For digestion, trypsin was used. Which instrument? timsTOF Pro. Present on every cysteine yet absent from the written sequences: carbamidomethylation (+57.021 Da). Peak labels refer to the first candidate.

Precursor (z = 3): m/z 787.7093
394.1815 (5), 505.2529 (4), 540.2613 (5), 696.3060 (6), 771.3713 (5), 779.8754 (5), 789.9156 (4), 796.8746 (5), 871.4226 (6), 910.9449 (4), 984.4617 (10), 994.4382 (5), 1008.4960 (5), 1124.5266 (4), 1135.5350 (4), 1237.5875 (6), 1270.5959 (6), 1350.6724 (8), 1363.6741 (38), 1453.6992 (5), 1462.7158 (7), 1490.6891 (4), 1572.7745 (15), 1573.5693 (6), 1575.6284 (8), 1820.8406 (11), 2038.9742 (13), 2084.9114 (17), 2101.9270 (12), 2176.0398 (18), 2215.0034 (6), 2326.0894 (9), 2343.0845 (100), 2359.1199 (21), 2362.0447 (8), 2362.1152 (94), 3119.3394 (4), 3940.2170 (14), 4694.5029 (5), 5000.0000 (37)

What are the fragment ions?
871.42 y7+, 1008.50 y8+ +H, 1237.59 y10+ +TQ, 1350.67 y11+ +L, 1820.84 y15+, 910.94 y15++, 984.46 y16++ +F, 2038.97 y17+ +A, 2176.04 y18+ +H, 394.18 b4+, 1124.53 b10+, 1490.69 b13+ +TQH, 2101.93 b18+, 2215.00 b19+ +L, 1462.72 y12-NH3+, 2084.91 b18-NH3+

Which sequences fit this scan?
QGHAFGHFELTQHTYTMDLK [very strong]

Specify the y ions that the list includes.
y7, y8, y10, y11, y15, y16, y17 and y18.

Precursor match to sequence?
Using the theoretical m/z of 787.7075, one obtains an error of +2.2 ppm.

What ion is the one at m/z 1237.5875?
m/z 1237.5875 represents y10+, namely the last 10 residues (TQHTYTMDLK), charge 1+.